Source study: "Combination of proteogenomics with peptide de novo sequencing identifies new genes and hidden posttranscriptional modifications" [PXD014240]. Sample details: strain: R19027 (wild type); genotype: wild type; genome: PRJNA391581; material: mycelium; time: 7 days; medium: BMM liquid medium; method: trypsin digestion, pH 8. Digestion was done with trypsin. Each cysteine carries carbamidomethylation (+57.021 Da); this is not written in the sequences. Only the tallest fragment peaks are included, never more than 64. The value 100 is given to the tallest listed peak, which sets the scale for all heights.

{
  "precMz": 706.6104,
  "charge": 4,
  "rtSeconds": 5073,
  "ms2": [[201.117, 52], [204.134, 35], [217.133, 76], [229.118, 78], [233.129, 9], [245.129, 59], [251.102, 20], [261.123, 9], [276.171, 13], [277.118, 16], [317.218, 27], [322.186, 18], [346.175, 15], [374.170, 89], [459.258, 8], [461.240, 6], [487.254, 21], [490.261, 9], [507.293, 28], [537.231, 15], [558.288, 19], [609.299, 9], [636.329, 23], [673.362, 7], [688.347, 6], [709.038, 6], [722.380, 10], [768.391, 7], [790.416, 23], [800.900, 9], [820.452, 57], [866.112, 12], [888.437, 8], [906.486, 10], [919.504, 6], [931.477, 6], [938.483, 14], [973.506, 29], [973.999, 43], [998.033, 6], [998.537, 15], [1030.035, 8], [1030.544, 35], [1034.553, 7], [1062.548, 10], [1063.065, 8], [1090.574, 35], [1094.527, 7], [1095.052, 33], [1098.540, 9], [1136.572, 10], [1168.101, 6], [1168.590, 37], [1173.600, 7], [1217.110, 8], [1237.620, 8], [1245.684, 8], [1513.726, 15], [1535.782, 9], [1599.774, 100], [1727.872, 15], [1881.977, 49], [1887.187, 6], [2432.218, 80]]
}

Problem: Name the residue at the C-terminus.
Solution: K (lysine).

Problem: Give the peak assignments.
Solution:
y2 +GK 204.134
y3 +L 317.218
y4 +W[Trp->Kynurenin] 507.293
y5 +E 636.329
y7 +LA 820.452
y8 +V 919.504
y10 +GN 1090.574
y11 +M[Oxidation] 1237.620
y14 +PQH 1599.774
y15 +K 1727.872
y17^2 +AF 973.506
y18^2 +I 1030.035
y20^2 +FE 1168.101
y21 +P 2432.218
b2 +LD 229.118
b19^2 1094.527
y4-NH3 490.261
y14-CH4SO 1535.782
y17-CH4SO 1881.977
y18-CH4SO^2 998.033
b3-H2O 374.170
int PF-CO 217.133
int YP-CO 233.129
int PF 245.129
int YP 261.123
int FK 276.171
int FE 277.118
int FEIA 461.240
int PFEI 487.254
int YPFE 537.231
int PFEIA 558.288

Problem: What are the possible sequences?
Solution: LDYPFEIAFKPQHM[Oxidation]GNVLAEW[Trp->Kynurenin]LGK
Confidence: 0.90

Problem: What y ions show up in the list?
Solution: y2, y3, y4, y5, y7, y8, y10, y11, y14, y15, y17, y18, y20 and y21.